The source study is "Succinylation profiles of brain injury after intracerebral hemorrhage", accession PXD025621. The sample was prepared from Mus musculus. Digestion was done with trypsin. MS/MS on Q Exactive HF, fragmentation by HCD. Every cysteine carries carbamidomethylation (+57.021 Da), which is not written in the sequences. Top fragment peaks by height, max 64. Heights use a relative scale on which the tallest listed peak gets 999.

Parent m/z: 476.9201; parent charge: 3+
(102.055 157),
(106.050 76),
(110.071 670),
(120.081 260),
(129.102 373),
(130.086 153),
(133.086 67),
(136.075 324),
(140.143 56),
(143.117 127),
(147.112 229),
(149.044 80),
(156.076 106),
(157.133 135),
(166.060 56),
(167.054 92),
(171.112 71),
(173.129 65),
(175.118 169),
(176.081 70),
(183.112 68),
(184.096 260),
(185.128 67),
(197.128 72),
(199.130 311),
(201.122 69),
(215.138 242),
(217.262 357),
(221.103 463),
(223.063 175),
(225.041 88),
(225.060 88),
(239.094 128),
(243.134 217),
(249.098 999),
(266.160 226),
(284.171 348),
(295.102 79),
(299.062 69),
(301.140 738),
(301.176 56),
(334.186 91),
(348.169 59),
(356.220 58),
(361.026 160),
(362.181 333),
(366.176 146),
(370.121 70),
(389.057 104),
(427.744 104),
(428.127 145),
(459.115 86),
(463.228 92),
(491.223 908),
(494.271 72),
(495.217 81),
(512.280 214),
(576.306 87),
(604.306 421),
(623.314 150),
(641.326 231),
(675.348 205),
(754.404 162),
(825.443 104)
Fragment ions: {"147.112": "y1", "284.171": "y2", "512.280": "y3", "641.326": "y4", "754.404": "y5", "825.443": "y6", "249.098": "b2", "362.181": "b3", "491.223": "b4", "604.306": "b5", "675.348": "b6", "129.102": "y1-H2O", "130.086": "y1-NH3", "266.160": "y2-H2O", "494.271": "y3-H2O", "623.314": "y4-H2O", "221.103": "a2", "334.186": "a3", "463.228": "a4", "157.133": "internal-LA-CO", "185.128": "internal-LA", "215.138": "internal-IE-CO", "243.134": "internal-IE", "356.220": "internal-IEL", "366.176": "internal-K(succ)H", "495.217": "internal-EK(succ)H", "102.055": "imm(E)", "110.071": "imm(H)"}
Ranked matches:
  (pyro)-QHIELALEK(succ)HK - 0.99
Modifications: cyclisation to pyroglutamate on the N-terminus and succinylation on K9
Molecular formula: C64H101N17O20
Error: -1.7 ppm
Intensity explained: 60%
Backbone bonds with an ion: 9 of 10
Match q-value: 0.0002
Source protein: MICOS complex subunit Mic60 (Immt, Q8CAQ8)
Position in protein: 427-437
Precursor neutral mass: 1427.738 Da